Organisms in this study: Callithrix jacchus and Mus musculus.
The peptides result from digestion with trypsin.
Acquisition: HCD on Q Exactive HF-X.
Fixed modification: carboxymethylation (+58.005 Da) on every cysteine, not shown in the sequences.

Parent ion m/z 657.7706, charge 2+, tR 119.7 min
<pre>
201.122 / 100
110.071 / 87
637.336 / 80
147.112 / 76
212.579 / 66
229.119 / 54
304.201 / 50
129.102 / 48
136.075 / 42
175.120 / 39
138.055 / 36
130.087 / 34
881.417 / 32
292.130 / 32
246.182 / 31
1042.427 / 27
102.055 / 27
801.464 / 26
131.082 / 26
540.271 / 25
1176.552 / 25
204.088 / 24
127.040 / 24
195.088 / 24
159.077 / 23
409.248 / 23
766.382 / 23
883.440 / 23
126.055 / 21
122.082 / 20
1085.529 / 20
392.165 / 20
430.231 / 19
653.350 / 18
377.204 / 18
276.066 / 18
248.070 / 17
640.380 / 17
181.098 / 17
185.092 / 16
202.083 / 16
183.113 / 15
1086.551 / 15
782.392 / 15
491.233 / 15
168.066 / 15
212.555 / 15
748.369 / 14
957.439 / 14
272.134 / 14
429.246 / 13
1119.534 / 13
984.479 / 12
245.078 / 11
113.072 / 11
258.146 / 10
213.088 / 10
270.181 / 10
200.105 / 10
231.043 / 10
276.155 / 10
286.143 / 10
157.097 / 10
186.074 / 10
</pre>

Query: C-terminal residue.
Residue: lysine (K).

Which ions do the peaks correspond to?
102.055 (imm E); 129.102 (y1-H2O); 130.087 (y1-NH3); 131.082 (a2); 136.075 (imm Y); 147.112 (y1); 159.077 (b2); 246.182 (y2); 392.165 (internal-PMY); 409.248 (y3); 491.233 (internal-PMYV); 637.336 (y5); 748.369 (y6-H2O); 766.382 (y6); 881.417 (y7); 1042.427 (y8)

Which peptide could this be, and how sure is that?
ASNCDEPMYVK (prob. 99%)

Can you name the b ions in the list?
b2.

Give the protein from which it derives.
Small ribosomal subunit protein eS12 (Rps12, P63323, Mus musculus), residues 53 to 63.

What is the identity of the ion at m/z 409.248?
Identity of m/z 409.248: y3 - the last 3 residues (YVK), charge 1+.

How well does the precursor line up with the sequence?
-0.1 ppm, based on a calculated m/z of 657.7707.